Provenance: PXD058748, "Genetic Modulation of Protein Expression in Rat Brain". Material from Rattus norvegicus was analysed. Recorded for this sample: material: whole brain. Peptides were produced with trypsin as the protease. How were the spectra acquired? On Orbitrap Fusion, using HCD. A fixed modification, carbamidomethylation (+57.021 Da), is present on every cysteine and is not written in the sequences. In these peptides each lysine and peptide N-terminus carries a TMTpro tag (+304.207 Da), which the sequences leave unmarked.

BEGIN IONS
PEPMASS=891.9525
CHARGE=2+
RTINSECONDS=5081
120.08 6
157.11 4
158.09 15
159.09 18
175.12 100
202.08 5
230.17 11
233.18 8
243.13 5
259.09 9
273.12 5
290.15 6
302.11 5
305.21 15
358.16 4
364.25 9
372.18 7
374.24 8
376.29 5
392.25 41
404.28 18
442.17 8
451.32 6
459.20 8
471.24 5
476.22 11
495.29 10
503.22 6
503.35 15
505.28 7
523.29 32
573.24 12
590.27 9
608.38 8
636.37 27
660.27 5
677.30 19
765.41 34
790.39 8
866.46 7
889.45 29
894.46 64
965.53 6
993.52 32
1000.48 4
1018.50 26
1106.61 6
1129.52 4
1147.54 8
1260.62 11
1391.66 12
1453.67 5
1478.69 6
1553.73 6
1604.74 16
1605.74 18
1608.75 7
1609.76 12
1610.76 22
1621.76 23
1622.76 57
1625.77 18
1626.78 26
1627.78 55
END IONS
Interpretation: SMLEEVISNWDR
Confidence: secure
Alternatives: none in contention
Theoretical neutral mass: 1781.8943 Da | Intensity explained: 65% | Order taken from the database: none
Fragment assignments: y1 = 175.12 | y2 = 290.15 | y3 = 476.22 | y4 = 590.27 | y5 = 677.30 | y6 = 790.39 | y7 = 889.45 | y8 = 1018.50 | y9 = 1147.54 | y10 = 1260.62 | y11 = 1391.66 | b1 = 392.25 | b2 = 523.29 | b3 = 636.37 | b4 = 765.41 | b5 = 894.46 | b6 = 993.52 | b7 = 1106.61 | y1-H2O = 157.11 | y1-NH3 = 158.09 | y2-NH3 = 273.12 | y3-NH3 = 459.20 | y4-NH3 = 573.24 | y5-NH3 = 660.27 | y8-H2O = 1000.48 | y9-H2O = 1129.52 | b2-H2O = 505.28 | a1 = 364.25 | a2 = 495.29 | a3 = 608.38 | a5 = 866.46 | a6 = 965.53 | internal SN = 202.08 | internal LE = 243.13 | internal EE = 259.09 | internal WD = 302.11 | internal EEV = 358.16 | internal LEE = 372.18 | internal LEEV = 471.24 | internal MLEE = 503.22 | imm(W) = 159.09 | intact tag = 305.21